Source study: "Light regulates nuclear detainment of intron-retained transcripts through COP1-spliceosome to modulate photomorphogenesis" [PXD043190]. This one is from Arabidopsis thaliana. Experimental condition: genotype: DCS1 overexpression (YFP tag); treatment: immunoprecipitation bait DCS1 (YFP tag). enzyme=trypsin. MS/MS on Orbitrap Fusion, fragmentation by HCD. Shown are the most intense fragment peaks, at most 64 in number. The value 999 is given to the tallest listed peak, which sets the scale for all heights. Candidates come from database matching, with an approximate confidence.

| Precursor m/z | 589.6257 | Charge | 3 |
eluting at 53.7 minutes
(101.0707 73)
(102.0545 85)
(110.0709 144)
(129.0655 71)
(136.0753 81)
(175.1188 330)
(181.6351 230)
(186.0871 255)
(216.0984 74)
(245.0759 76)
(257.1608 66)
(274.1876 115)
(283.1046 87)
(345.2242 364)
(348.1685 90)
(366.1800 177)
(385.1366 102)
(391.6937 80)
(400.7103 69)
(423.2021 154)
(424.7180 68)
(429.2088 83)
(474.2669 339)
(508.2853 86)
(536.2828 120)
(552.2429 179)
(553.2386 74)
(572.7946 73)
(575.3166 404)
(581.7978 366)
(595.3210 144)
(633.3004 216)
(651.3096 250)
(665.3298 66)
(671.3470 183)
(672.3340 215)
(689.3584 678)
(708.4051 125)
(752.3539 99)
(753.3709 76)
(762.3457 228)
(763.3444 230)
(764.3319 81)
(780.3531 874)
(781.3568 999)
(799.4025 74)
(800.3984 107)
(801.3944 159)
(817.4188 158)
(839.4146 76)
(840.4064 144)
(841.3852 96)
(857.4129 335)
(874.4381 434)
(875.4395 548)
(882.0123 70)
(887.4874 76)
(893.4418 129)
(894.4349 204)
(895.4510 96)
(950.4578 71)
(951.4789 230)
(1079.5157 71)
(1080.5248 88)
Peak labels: b(7) (780.3531); y(6) (689.3584); y(8) (874.4381); y(5) (575.3166); y(3) (345.2242); y(4) (474.2669); y(8)-17 (857.4129); y(1) (175.1188); int(GQ) (186.0871); b(6) (651.3096); b(7)-18 (762.3457); b(6)-18 (633.3004); y(6)-17 (672.3340); y(6)-18 (671.3470); b(3) (366.1800); y(7) (817.4188); b(4) (423.2021); imm H (110.0709); b(8) (893.4418); b(5) (536.2828); y(2) (274.1876); a(7) (752.3539); b(3)-18 (348.1685); a(5) (508.2853); a(1) (102.0545); y(8)-17^2 (429.2088); int(DE) (245.0759); int(NT) (216.0984); y(7)-18 (799.4025); imm Q (101.0707); b(9) (950.4578); y(2)-17 (257.1608)
Sequence: EVHGLDEIGQNTEAVR
Match confidence: almost certain, 99%
Also possible: none close
Elemental formula: C73H119N23O28
Error: -2.4 ppm
Explained intensity: 57%
Order taken from the database: E1-H3